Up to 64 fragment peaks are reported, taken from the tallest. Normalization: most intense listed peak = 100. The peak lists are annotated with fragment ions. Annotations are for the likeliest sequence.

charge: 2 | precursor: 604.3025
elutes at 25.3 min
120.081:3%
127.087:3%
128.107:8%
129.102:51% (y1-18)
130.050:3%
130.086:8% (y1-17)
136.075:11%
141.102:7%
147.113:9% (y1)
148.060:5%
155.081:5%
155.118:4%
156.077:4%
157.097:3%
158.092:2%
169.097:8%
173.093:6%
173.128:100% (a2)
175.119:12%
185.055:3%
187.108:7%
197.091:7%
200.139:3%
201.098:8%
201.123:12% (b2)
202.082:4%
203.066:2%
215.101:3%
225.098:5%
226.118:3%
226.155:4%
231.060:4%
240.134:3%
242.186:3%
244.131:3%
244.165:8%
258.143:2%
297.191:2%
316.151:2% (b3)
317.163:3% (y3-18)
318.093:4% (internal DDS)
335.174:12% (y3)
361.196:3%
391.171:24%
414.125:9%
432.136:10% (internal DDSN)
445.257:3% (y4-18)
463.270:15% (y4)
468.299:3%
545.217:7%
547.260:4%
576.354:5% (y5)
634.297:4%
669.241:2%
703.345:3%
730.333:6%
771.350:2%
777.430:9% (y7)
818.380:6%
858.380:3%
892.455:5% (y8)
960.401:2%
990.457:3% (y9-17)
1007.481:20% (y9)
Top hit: TVDDSNIKGMK
Probability: 0.70
Other contenders: TVDDSNLKGMK (prob. 0.30)
Leucine and isoleucine cannot be told apart here.
Observed mass: 1206.590 Da

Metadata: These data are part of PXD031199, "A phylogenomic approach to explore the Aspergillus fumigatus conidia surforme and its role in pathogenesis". The sample: material: conidial surface peptides (trypsin shaving); medium: potato dextrose agar. The digestion used trypsin. Mass spectrometer used: Q Exactive HF.